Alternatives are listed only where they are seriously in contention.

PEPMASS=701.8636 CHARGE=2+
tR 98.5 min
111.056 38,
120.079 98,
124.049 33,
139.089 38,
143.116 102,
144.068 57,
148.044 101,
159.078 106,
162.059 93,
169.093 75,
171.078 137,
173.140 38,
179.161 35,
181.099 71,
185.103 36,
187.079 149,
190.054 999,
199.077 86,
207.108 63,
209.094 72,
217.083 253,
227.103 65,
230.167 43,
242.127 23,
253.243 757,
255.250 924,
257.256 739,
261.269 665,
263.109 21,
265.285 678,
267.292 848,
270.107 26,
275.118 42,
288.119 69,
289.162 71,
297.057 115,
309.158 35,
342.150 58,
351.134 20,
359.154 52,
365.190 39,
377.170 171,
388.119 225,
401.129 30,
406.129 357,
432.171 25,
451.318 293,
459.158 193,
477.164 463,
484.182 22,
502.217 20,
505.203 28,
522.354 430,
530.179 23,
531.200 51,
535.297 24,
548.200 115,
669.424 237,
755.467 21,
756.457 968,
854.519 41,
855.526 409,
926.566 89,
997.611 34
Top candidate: (ac)-M(ox)TDAAVSFAK(tmtpro) - 99%
Mods: acetylation on the N-terminus, oxidation on M1 and a TMTpro tag on K10; Elemental formula: C55[13C]7H100N12[15N]2O20S; Calculated mass: 1401.7135 Da; Mass error: -0.6 ppm; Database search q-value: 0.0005; Measured neutral mass: 1401.713 Da; Order not shown by the fragments: T2-D3
Peak labels:
b1: 190.05
y4: 756.46
b4: 477.16
y2: 522.35
y5: 855.53
b3: 406.13
y1: 451.32
TD internal: 217.08
y3: 669.42
b3-H2O: 388.12
b4-H2O: 459.16
b5: 548.20
immonium F: 120.08
a1: 162.06
y6: 926.57
TDA internal: 288.12
b2-CH4SO: 227.10
TDAA internal: 359.15
y7: 997.61
TDA-H2O internal: 270.11
a2: 263.11

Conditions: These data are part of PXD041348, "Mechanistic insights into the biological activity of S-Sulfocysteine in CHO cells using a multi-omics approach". The sample is from Cricetulus griseus. The sample was digested using trypsin. Instrument: timsTOF Pro.